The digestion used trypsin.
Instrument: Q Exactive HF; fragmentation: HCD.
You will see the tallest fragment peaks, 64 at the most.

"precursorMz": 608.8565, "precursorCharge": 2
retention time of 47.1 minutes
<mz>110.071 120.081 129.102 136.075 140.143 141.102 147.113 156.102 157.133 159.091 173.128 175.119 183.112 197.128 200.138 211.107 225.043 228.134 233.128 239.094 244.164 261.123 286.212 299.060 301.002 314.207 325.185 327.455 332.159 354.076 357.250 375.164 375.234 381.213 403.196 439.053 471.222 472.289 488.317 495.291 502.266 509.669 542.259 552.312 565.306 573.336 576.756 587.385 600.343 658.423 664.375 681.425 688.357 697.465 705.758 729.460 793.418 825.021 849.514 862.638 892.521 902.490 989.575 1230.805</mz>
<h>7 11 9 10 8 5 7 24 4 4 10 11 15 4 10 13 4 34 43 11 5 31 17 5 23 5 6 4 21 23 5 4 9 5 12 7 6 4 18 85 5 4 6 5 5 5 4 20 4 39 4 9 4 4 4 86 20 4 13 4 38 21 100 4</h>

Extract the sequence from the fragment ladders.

The precursor ion at m/z 608.8565 carries charge 2+, so its neutral mass is 1215.698 Da.

The y ladder begins at 19.018 (water plus a proton) and is read from the C-terminus:
y1 175.119: +156.101 = R
y(n) 375.234: +200.115 = a gap that fits L/I + S, or T + V (order open)
y(n) 488.317: +113.083 = L/I
y(n) 587.385: +99.068 = V
y(n) 658.423: +71.038 = A
y(n) 729.460: +71.037 = A
y(n) 892.521: +163.061 = Y
y(n) 989.575: +97.054 = P
Between the last y ion and the whole peptide (MH+): 227.13 = a gap that fits A + R, or L/I + N, or Q + V (order open)

b series | from N-terminus | start H+ (1.007):
b2 228.134: +227.127 = a gap that fits A + R, or L/I + N, or Q + V (order open)
b3 325.185: +97.051 = P

The steps fix {227.127}PYAAVL{200.115}R, where a mass stands for residues that they leave open. L stands for leucine or isoleucine, which have the same mass.

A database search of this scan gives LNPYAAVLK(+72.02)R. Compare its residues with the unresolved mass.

227.127 Da is LN, whose residues add up to 227.127.
200.115 Da is K(+72.02), whose residues add up to 200.116.
Peptide mass: 1215.698 Da (calculated).

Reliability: good, 90%
Explained peaks: 175.119: y1 +R, 375.234: y2 +K(+72.02), 488.317: y3 +L, 587.385: y4 +V, 658.423: y5 +A, 729.460: y6 +A, 892.521: y7 +Y, 989.575: y8 +P, 495.291: y8++, 552.312: y9++ +N, 228.134: b2 +LN, 325.185: b3 +P, 211.107: b2-NH3, 471.222: b4-NH3, 542.259: b5-NH3, 200.138: a2, 600.343: prec-NH3++, 233.128: internal-PY-CO, 261.123: internal-PY, 286.212: internal-LK(+72.02)-CO, 314.207: internal-LK(+72.02), 332.159: internal-PYA, 375.164: internal-NPY, 403.196: internal-PYAA, 502.266: internal-PYAAV, 136.075: Y immonium